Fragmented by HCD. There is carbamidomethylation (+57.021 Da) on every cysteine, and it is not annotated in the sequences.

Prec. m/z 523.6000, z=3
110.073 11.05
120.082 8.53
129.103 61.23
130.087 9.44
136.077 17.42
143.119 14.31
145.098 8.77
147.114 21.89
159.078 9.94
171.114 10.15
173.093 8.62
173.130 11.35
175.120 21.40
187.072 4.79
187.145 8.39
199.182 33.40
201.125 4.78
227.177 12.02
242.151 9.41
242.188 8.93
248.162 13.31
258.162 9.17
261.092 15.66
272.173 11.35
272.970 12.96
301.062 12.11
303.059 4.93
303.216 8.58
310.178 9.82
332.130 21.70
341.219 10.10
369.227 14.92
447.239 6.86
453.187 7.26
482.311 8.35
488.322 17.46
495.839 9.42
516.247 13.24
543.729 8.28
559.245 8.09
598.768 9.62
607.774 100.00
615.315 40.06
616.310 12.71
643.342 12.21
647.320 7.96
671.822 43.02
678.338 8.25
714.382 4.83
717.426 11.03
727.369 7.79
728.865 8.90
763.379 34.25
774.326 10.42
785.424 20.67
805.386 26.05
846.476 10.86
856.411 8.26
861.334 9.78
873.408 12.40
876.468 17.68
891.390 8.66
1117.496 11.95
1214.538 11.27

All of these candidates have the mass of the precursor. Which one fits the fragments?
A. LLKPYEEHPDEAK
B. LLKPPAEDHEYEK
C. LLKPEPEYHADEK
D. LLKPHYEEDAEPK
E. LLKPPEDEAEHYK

E, i.e. LLKPPEDEAEHYK. b and y ions matched to peaks: 7 for A, 8 for B, 9 for C, 7 for D and 11 for E.

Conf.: 0.90
Ions assigned: imm. H = 110.073; y1-H2O+ = 129.103; y1-NH3+ = 130.087; imm. Y = 136.077; y1+ = 147.114; a2+ = 199.182; b2+ = 227.177; y2+ = 310.178; y3+ = 447.239; y9++ = 559.245; y10-H2O++ = 598.768; y10++ = 607.774; y5+ = 647.320; y11++ = 671.822; y7+ = 891.390; y9+ = 1117.496; y10+ = 1214.538